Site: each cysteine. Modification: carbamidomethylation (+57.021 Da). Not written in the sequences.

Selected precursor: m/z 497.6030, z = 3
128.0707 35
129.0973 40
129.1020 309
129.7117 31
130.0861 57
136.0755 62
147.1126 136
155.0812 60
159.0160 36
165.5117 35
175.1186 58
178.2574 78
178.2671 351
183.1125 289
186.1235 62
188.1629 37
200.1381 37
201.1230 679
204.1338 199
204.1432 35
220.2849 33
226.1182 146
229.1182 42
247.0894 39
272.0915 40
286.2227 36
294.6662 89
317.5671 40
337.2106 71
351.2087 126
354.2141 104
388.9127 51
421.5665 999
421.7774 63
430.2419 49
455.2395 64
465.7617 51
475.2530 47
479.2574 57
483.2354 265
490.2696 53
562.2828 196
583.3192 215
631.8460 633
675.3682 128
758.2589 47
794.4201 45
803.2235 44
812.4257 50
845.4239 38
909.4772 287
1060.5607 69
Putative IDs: {"EVPGAKPHISAAEGK": "99%"}
Elemental formula: C65H107N19O21
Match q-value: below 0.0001
Protein: MICOS complex subunit MIC60 (IMMT, A0A096NZY1)
Position in protein: 316-330
Neutral mass: 1489.787 Da
Stretches of unproven order: E1-V2, G4-K6, A11-E13
Annotated peaks:
  421.5665 y13^3
  201.1230 a2
  631.8460 y13^2
  129.1020 y1-H2O
  909.4772 y9
  583.3192 y12^2
  204.1338 y2
  562.2828 y6
  226.1182 internal-PGA
  147.1126 y1
  675.3682 y7
  354.2141 internal-PGAK
  455.2395 y9^2
  186.1235 y2-H2O
  155.0812 internal-PG
  130.0861 y1-NH3
  812.4257 y8
  475.2530 y5
  794.4201 y8-H2O
  229.1182 b2
  200.1381 internal-AK

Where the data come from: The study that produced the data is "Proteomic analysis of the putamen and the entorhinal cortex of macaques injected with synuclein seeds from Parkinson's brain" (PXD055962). Putamen and entorhinal cortex patches lysed in RIPA; 5 µg protein short SDS-PAGE, in-gel trypsin digestion, peptide extraction; label-free LC-MS/MS on Orbitrap Fusion Lumos. Sample conditions: organism: Papio (baboon). The peptides come from proteins digested with trypsin. Spectra were recorded on Orbitrap Fusion Lumos using HCD fragmentation.